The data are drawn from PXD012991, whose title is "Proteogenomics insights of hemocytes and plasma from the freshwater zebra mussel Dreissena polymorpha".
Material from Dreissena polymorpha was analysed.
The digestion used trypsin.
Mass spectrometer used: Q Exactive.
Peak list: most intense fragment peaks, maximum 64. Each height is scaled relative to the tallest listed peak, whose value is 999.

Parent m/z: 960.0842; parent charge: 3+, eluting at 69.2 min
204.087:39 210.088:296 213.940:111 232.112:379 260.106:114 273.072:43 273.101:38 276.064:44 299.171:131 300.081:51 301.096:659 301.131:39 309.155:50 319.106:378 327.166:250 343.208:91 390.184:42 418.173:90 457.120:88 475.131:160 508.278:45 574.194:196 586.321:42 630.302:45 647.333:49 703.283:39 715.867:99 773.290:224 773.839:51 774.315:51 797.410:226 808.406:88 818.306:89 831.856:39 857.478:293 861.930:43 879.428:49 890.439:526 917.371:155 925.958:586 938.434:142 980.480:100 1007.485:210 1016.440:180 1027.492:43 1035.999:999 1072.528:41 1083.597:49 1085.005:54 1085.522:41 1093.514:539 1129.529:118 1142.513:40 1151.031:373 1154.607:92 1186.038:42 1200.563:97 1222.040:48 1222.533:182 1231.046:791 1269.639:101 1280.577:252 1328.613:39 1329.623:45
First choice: GTC(cam)VC(cam)DDGYAGEYC(cam)VASRPLPMMLR, firm, 99%
Molecular formula: C119H188N34O39S5; Monoisotopic mass: 2877.2376 Da; Precursor error: -2.4 ppm; Matched intensity: 68%; Backbone bonds with an ion: 14 of 24; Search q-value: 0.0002; Measured neutral mass: 2877.231 Da; Order not fixed by the main ion series: G1-C3, C14-V15, A16-R18, P19-L20, P21-R25
What each peak is:
* 232.112 = C(cam)V-CO internal
* 260.106 = C(cam)V internal
* 276.064 = C(cam)D internal
* 301.096 = b3-H2O
* 319.106 = b3
* 390.184 = a4
* 418.173 = b4
* 586.321 = y10 2+
* 630.302 = y5-NH3
* 647.333 = y5
* 715.867 = y12 2+
* 797.410 = y13 2+
* 857.478 = y7
* 861.930 = y14 2+
* 890.439 = y15 2+
* 925.958 = y16 2+
* 1007.485 = y17 2+
* 1027.492 = y18-NH3 2+
* 1035.999 = y18 2+
* 1083.597 = y9-NH3
* 1085.005 = y19-NH3 2+
* 1093.514 = y19 2+
* 1142.513 = y20-NH3 2+
* 1151.031 = y20 2+
* 1154.607 = y10-NH3
* 1222.040 = y21-H2O 2+
* 1222.533 = y21-NH3 2+
* 1231.046 = y21 2+
* 1280.577 = y22 2+